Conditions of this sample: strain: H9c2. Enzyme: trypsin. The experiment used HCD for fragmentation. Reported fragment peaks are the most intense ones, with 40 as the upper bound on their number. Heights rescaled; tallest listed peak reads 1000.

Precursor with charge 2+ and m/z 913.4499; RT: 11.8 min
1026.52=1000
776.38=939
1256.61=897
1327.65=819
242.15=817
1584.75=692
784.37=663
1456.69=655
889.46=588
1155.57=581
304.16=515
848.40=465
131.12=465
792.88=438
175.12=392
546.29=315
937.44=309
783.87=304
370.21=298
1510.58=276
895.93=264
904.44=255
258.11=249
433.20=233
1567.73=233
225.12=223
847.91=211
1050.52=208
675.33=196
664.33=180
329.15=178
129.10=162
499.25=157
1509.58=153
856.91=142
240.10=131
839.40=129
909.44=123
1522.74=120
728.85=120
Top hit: LQQEATEHITEIEER
ID confidence: very strong
Alternative assignments: none in contention
Modifications: none
Molecular formula: C76H124N22O30
Monoisotopic mass: 1824.8854 Da
Mass error: -0.1 ppm
Observed mass: 1824.885 Da
Marked peaks:
1026.52=1000 = y8
776.38=939 = y6
1256.61=897 = y10
1327.65=819 = y11
242.15=817 = b2
1584.75=692 = y13
784.37=663 = y13-NH3++
1456.69=655 = y12
889.46=588 = y7
1155.57=581 = y9
304.16=515 = y2
848.40=465 = y14-NH3++
131.12=465 = unknown
792.88=438 = y13++
175.12=392 = y1
546.29=315 = y4
937.44=309 = b8
783.87=304 = y13-H2O++
370.21=298 = b3
1510.58=276 = unknown
895.93=264 = unknown
904.44=255 = prec-H2O++
258.11=249 = internal-QE
433.20=233 = y3
1567.73=233 = y13-NH3
225.12=223 = b2-NH3
847.91=211 = y14-H2O++
1050.52=208 = b9
675.33=196 = y5
664.33=180 = y11++
329.15=178 = internal-QEA
129.10=162 = unknown
499.25=157 = b4
1509.58=153 = unknown
856.91=142 = y14++
240.10=131 = internal-QE-H2O
839.40=129 = unknown
909.44=123 = a8
1522.74=120 = b13
728.85=120 = y12++